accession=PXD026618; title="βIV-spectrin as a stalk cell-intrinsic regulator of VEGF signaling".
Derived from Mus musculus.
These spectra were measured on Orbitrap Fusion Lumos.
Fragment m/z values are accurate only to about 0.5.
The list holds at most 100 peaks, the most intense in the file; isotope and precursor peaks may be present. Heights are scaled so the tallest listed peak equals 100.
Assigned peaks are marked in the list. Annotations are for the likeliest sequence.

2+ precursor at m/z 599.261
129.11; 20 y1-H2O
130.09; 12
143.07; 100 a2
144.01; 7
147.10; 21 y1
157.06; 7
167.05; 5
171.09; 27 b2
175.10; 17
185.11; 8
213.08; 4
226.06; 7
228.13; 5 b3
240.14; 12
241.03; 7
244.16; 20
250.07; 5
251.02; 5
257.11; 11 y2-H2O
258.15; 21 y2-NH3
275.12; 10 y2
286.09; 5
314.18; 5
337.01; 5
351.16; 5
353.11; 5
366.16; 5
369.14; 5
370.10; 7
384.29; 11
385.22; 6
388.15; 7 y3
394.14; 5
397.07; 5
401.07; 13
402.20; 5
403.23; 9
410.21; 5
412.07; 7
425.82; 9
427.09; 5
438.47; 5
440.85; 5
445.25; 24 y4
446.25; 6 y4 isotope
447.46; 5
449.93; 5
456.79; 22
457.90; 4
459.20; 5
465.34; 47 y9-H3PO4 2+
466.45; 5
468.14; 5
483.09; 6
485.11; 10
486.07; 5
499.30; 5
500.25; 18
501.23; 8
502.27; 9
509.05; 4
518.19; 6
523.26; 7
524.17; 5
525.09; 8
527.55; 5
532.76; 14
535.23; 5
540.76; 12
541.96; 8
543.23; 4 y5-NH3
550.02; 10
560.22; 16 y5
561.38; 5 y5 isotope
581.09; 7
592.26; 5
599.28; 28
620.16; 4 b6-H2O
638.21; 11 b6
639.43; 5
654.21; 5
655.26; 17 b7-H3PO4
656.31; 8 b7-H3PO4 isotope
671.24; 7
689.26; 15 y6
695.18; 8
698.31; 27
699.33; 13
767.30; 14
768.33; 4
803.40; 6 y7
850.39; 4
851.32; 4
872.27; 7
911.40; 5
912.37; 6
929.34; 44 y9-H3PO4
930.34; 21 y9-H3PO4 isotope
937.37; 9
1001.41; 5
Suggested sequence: GLGS(ph)NEDGLQK (0.99)
Elemental formula: C45H77N14O22P
Protein match: E3 ubiquitin-protein ligase TRIM47 (Trim47, Q8C0E3)
Species: Mus musculus
Order not fixed by the main ion series: G1-L2